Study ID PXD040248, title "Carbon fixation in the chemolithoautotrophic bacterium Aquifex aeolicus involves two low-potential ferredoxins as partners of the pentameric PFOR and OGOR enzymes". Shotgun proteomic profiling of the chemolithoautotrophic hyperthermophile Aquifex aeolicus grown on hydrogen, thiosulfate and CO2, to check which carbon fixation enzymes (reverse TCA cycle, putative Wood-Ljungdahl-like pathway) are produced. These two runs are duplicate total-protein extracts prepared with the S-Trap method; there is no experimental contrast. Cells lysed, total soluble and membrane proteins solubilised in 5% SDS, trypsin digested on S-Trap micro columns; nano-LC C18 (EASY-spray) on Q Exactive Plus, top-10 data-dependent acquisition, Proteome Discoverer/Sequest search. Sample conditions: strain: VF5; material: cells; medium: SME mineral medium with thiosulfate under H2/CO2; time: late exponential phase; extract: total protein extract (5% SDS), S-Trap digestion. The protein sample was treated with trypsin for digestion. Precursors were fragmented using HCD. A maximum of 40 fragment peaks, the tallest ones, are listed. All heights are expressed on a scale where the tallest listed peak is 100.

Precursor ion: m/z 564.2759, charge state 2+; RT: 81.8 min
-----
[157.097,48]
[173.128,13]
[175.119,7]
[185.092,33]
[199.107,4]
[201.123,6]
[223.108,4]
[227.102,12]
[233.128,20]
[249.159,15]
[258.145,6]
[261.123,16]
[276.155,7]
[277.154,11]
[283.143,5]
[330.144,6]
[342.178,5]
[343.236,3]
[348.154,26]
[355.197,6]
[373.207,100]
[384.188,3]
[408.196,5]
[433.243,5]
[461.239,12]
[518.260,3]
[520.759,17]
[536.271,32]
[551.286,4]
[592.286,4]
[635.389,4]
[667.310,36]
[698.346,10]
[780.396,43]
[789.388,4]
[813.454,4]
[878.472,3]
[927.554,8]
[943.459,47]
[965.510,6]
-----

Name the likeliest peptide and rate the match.
SPYLMYPEK - secure

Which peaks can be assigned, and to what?
- 276.155: y2
- 373.207: y3
- 536.271: y4
- 667.310: y5
- 780.396: y6
- 943.459: y7
- 520.759: y8++
- 185.092: b2
- 348.154: b3
- 461.239: b4
- 258.145: y2-H2O
- 355.197: y3-H2O
- 518.260: y4-H2O
- 330.144: b3-H2O
- 157.097: a2
- 433.243: a4
- 199.107: internal PE-CO
- 227.102: internal PE
- 233.128: internal PY-CO
- 249.159: internal YL-CO
- 261.123: internal PY
- 277.154: internal YL
- 408.196: internal YLM